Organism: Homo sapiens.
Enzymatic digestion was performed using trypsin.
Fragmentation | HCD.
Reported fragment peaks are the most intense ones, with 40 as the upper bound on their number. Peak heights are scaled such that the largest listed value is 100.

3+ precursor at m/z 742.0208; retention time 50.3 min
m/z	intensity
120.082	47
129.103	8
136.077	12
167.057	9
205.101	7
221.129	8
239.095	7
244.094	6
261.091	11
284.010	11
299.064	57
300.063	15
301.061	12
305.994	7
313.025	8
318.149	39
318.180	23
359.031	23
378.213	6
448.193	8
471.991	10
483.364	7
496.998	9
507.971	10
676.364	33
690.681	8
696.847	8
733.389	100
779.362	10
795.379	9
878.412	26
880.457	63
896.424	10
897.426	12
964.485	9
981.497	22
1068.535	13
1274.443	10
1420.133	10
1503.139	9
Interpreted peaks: 318.180 [y3 +GNK], 676.364 [y7], 733.389 [y8 +G], 880.457 [y9 +F], 981.497 [y10 +T], 1068.535 [y11 +S], 318.149 [b3 +M[Oxidation]GI], 795.379 [b7], 896.424 [b8 +T], 129.103 [y1-H2O], 964.485 [y10-NH3], 878.412 [b8-H2O], 261.091 [internal-ME], 120.082 [F immonium], 136.077 [Y immonium], 897.426 [b8 13C]
Rank 1: M[Oxidation]GILNSYTMESTFGGSTLGNK
Conf.: 90%
Modifications: oxidation on M1
Chemical formula: C94H150N24O34S2
Calculated mass: 2223.0188 Da
Mass error: +9.8 ppm
Cleavages seen: 9 of 20
Source protein: Cytosolic carboxypeptidase 2 (AGBL2, Q5U5Z8)
Protein positions: 621-641
Species: Homo sapiens
Observed mass: 2223.041 Da
Order not fixed by the main ion series: M1-I3, L4-Y7, M9-E10, G15-L18, G19-K21